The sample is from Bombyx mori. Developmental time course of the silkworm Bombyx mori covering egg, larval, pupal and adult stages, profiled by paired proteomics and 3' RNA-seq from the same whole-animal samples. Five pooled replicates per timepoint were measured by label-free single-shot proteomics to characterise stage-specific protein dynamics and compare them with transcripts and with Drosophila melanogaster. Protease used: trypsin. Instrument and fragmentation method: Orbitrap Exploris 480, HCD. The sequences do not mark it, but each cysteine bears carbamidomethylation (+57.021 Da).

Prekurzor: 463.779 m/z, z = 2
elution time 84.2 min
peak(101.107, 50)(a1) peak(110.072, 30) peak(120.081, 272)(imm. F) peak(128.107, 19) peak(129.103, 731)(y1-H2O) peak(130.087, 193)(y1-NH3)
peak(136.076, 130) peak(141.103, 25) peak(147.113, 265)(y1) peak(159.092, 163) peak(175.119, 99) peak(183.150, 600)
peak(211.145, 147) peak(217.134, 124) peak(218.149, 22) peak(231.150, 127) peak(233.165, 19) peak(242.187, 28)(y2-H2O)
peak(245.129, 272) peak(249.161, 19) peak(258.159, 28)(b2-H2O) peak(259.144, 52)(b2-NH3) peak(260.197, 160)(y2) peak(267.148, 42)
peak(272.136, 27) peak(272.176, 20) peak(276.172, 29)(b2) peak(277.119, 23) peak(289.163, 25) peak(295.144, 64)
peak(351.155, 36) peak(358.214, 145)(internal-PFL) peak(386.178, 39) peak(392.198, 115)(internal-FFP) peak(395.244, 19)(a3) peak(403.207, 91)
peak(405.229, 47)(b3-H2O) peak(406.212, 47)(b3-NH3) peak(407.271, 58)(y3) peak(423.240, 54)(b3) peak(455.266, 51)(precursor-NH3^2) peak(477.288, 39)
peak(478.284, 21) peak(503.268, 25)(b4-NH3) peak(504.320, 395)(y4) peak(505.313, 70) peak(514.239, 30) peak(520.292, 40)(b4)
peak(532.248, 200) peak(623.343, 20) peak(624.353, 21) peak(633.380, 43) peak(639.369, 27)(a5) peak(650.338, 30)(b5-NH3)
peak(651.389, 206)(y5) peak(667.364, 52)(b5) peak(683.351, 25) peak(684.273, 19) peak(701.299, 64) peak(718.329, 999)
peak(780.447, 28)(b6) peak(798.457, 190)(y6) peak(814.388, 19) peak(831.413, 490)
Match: KFFPFLK [99%]
Modified residues: none
Elemental formula: C50H71N9O8
Theoretical neutral mass: 925.5426 Da
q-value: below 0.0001
Source protein: Staphylococcal nuclease domain-containing protein 1 (Tudor-SN, D9N4J4)
Residues: 493-499
Protein's organism: Bombyx mori
Measured neutral mass: 925.543 Da